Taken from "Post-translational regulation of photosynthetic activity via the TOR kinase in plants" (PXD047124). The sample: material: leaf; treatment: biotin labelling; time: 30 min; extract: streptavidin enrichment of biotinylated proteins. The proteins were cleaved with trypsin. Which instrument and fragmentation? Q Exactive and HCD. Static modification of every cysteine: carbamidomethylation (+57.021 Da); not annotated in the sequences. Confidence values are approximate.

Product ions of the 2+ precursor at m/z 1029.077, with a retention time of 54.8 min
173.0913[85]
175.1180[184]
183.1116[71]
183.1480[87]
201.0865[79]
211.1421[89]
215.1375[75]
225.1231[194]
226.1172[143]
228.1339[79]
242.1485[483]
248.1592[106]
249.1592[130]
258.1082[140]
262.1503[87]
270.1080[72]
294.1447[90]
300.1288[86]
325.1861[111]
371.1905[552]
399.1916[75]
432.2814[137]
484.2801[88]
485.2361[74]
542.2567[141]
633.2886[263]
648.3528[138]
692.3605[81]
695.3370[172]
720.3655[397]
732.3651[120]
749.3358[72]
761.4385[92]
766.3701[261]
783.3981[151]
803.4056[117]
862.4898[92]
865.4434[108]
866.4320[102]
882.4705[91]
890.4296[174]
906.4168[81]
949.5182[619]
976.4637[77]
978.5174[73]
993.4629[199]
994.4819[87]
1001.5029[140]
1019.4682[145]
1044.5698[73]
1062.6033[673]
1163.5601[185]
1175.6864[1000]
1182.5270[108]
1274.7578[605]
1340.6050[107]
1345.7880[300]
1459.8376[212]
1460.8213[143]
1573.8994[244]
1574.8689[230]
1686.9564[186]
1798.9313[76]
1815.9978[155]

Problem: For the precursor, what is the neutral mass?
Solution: First m/z − 1.00728, then × 2: 2056.139 Da.

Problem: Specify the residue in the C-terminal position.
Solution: That is lysine (K).

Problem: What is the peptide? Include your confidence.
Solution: {"LQELNNAVIISTLTDALTK": "99%"}

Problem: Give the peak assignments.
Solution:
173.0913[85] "?"
175.1180[184] "?"
183.1116[71] "?"
183.1480[87] "?"
201.0865[79] "?"
211.1421[89] "?"
215.1375[75] "TL internal"
225.1231[194] "b2-NH3+"
226.1172[143] "?"
228.1339[79] "LN internal"
242.1485[483] "b2+"
248.1592[106] "y2+"
249.1592[130] "?"
258.1082[140] "QE internal"
262.1503[87] "?"
270.1080[72] "?"
294.1447[90] "?"
300.1288[86] "NNA internal"
325.1861[111] "?"
371.1905[552] "b3+"
399.1916[75] "?"
432.2814[137] "y4+"
484.2801[88] "b4+"
485.2361[74] "QELN internal"
542.2567[141] "?"
633.2886[263] "?"
648.3528[138] "y6+"
692.3605[81] "?"
695.3370[172] "b6-NH3+"
720.3655[397] "?"
732.3651[120] "?"
749.3358[72] "?"
761.4385[92] "y7+"
766.3701[261] "b7-NH3+"
783.3981[151] "b7+"
803.4056[117] "?"
862.4898[92] "y8+"
865.4434[108] "b8-NH3+"
866.4320[102] "?"
882.4705[91] "b8+"
890.4296[174] "?"
906.4168[81] "?"
949.5182[619] "y9+"
976.4637[77] "?"
978.5174[73] "b9-NH3+"
993.4629[199] "?"
994.4819[87] "?"
1001.5029[140] "?"
1019.4682[145] "?"
1044.5698[73] "?"
1062.6033[673] "y10+"
1163.5601[185] "?"
1175.6864[1000] "y11+"
1182.5270[108] "?"
1274.7578[605] "y12+"
1340.6050[107] "?"
1345.7880[300] "y13+"
1459.8376[212] "y14+"
1460.8213[143] "?"
1573.8994[244] "y15+"
1574.8689[230] "?"
1686.9564[186] "y16+"
1798.9313[76] "?"
1815.9978[155] "y17+"

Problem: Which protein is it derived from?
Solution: E1 ubiquitin-activating enzyme (LOC104249942, A0A1U7Z1K3, Nicotiana sylvestris), residues 158 to 176; the same sequence is also encoded elsewhere (other genes: 3).

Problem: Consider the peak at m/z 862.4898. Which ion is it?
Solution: The ion observed at m/z 862.4898 is y8+. It represents the last 8 residues (TLTDALTK), charge 1+.

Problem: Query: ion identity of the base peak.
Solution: The signal at m/z 1175.6864 is annotated y11+: the last 11 residues (IISTLTDALTK), charge 1+.